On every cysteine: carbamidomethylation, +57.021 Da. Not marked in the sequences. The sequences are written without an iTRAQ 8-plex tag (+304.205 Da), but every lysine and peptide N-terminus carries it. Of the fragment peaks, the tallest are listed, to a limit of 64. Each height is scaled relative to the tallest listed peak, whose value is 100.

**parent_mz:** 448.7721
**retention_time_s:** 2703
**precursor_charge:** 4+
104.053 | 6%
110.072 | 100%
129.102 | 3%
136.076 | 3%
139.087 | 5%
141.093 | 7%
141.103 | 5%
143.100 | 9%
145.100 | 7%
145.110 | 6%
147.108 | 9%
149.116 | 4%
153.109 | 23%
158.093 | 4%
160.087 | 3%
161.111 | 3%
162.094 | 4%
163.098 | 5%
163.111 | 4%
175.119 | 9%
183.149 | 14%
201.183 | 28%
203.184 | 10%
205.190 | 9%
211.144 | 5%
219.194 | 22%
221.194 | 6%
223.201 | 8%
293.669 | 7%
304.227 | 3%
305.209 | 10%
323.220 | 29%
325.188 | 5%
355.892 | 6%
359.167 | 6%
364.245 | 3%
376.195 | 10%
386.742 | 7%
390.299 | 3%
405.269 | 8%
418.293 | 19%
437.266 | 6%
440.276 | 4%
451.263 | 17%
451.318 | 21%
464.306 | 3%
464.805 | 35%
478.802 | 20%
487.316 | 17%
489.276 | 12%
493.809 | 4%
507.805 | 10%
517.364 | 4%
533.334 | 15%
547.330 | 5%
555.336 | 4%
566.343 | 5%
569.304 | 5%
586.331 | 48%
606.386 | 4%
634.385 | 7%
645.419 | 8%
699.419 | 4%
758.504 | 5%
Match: LVQIHVDTMK
P(correct): 0.98
Also possible: none
Calculated mass: 1791.0538 Da; Precursor mass error: +3.1 ppm; Protein's organism: Homo sapiens; Precursor neutral mass: 1791.059 Da
Labelled peaks: [(104.053, "imm M"), (110.072, "imm H"), (305.209, "tag ion"), (390.299, "a_1"), (418.293, "b_1"), (451.318, "y_1"), (517.364, "b_2"), (555.336, "b_7++"), (645.419, "b_3"), (758.504, "b_4")]

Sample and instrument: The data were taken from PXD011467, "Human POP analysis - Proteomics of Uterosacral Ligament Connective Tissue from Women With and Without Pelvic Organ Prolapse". The biological source of the sample is Homo sapiens. The sample: material: uterosacral ligament connective tissue. The digesting enzyme was trypsin. Instrument for these spectra: Q Exactive.